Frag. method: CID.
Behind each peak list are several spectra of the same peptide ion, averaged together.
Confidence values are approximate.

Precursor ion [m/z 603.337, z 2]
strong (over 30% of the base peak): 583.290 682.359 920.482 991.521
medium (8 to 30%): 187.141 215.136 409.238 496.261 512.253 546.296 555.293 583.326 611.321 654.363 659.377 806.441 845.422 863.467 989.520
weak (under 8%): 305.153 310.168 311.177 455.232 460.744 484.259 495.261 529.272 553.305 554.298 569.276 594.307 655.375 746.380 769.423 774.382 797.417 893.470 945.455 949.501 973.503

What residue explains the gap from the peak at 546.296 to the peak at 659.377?
The step is 113.081; leucine or isoleucine (L/I) has residue mass 113.084 and matches it.

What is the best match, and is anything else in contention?
TLAGGFIHVYK
Estimated probability: 0.99
Alternatives: n/a

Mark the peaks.
a2: 187.141
b2: 215.136
y2: 310.168
y3: 409.238
GFIH internal: 455.232
y8²⁺: 460.744
y9²⁺: 496.261
b6-H2O: 529.272
y4: 546.296
y5: 659.377
a8: 769.423
b8: 797.417
y6: 806.441
y7: 863.467
y8: 920.482
y9: 991.521